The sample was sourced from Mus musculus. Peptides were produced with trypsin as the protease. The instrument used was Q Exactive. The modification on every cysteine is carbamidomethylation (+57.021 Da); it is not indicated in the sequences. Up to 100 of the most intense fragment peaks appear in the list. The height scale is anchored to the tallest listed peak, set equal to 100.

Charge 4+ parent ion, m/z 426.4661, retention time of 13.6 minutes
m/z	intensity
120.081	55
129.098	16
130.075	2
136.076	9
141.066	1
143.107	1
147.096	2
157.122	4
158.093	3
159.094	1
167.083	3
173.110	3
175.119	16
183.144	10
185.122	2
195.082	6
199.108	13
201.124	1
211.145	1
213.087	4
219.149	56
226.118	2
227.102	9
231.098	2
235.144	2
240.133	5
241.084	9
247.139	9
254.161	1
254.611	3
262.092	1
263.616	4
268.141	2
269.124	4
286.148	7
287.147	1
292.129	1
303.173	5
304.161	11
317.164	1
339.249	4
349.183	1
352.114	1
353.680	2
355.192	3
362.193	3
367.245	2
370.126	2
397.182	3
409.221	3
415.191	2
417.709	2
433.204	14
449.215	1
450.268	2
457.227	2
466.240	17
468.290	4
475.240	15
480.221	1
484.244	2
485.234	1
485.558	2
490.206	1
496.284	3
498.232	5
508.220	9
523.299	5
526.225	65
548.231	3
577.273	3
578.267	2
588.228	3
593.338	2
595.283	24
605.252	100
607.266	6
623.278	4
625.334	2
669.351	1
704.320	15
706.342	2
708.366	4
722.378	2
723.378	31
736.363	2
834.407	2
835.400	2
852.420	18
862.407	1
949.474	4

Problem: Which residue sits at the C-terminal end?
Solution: It is arginine (R).

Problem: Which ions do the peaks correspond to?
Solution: 175.119 y(1); 466.240 y(3); 595.283 y(4); 723.378 y(5); 362.193 y(5)++; 852.420 y(6); 949.474 y(7); 475.240 y(7)++; 317.164 y(7)+++; 158.093 y(1)-NH3; 286.148 y(2)-NH3; 449.215 y(3)-NH3; 577.273 y(4)-H2O; 353.680 y(5)-NH3++; 835.400 y(6)-NH3; 241.084 b(2)-H2O; 370.126 b(3)-H2O; 526.225 b(4)-H2O; 263.616 b(4)-H2O++; 623.278 b(5)-H2O; 736.363 b(6)-H2O; 231.098 a(2); 367.245 RPL internal; 397.182 EER-H2O internal; 415.191 EER internal; 484.244 PEKE internal; 496.284 ERPL internal; 136.076 imm. Y

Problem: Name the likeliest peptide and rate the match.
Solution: EEERPLPEKEYQR
Posterior probability: 99%
Could also be: nothing close

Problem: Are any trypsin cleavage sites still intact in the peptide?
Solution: 1 in total, after K9.

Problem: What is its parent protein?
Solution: Potassium voltage-gated channel subfamily A member 1 (Kcna1, P16388), residues 139 to 151.

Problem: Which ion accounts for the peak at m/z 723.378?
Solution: You are looking at y(5) at m/z 723.378, which corresponds to the last 5 residues (KEYQR), charge 1+.

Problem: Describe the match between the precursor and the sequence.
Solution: We calculate m/z 426.4653, so the error is +1.8 ppm.